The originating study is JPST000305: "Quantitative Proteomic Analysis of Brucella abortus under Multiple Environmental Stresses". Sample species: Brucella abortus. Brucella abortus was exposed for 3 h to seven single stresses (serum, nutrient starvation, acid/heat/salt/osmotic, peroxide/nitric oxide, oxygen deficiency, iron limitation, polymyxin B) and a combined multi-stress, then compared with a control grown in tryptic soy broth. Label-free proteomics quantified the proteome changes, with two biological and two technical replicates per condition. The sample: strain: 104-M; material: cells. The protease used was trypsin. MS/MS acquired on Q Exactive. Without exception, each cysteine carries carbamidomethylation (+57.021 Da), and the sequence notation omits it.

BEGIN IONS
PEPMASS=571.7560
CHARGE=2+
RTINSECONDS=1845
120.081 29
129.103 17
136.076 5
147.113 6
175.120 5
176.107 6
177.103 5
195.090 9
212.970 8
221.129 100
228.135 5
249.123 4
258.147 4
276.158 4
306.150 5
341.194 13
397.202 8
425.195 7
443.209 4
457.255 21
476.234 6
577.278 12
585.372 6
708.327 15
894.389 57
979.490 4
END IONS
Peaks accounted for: Imm-F at 120.081, y1-H2O at 129.103, y1 at 147.113, a2 at 221.129, b2 at 249.123, y2-H2O at 258.147, y2 at 276.158, b3 at 306.150, y4 at 476.234, y5 at 577.278, y6 at 708.327, y8 at 894.389
Possible identities:
1. TFGEMTAEEK (99%)
Formula: C48H75N11O19S; Theoretical neutral mass: 1141.4961 Da; Mass error: +1.1 ppm; Share of listed intensity explained: 71%; Bond coverage: 7 of 9; Protein match: dITP/XTP pyrophosphatase (BruAb1_0171, Q57FK2); Taxon: Brucella abortus; Measured neutral mass: 1141.497 Da; Residues whose order the peaks leave open: T1-F2, A7-E8